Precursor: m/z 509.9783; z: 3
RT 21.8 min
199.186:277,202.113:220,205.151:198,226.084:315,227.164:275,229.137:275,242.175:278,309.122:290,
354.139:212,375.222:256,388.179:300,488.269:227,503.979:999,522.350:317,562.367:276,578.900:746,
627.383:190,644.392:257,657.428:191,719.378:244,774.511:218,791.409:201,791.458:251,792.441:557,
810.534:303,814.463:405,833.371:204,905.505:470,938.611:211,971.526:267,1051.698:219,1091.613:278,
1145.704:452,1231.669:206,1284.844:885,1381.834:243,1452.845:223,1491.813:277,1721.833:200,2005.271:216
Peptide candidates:
1) ENGALIRVISKLSK, probability 90%
PTMs: none
Error: -0.9 ppm
Matched intensity: 35%
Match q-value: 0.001
Residues the ladder does not order: E1-N2, G3-A4, I6-R7, V8-I9, S10-S13
Assigned peaks:
199.186:277 ?,202.113:220 ?,205.151:198 ?,226.084:315 b2-18,227.164:275 ?,229.137:275 ?,242.175:278 ?,309.122:290 ?,
354.139:212 b4-18,375.222:256 ?,388.179:300 ?,488.269:227 ?,503.979:999 parent-18(3+),522.350:317 y9(2+),562.367:276 y5,578.900:746 y10(2+),
627.383:190 ?,644.392:257 ?,657.428:191 y6-18,719.378:244 ?,774.511:218 y7,791.409:201 ?,791.458:251 ?,792.441:557 ?,
810.534:303 ?,814.463:405 ?,833.371:204 ?,905.505:470 ?,938.611:211 ?,971.526:267 ?,1051.698:219 ?,1091.613:278 ?,
1145.704:452 ?,1231.669:206 ?,1284.844:885 y12,1381.834:243 b13,1452.845:223 ?,1491.813:277 ?,1721.833:200 ?,2005.271:216 ?

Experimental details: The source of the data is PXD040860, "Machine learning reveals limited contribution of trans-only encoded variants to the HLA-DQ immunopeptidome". The sample was prepared from Homo sapiens. Sample conditions: run type: fraction series; strain: IHW09052; material: HLA-homozygous B lymphoblastoid cells; medium: RPMI with 15% fetal bovine serum and sodium pyruvate; extract: HLA-DQ-bound peptides (SPVL3 antibody affinity eluate); fraction: RP-HPLC fraction 23. Was there a digestion step? No, the peptides were measured without protease treatment. Spectrometer: TripleTOF 5600.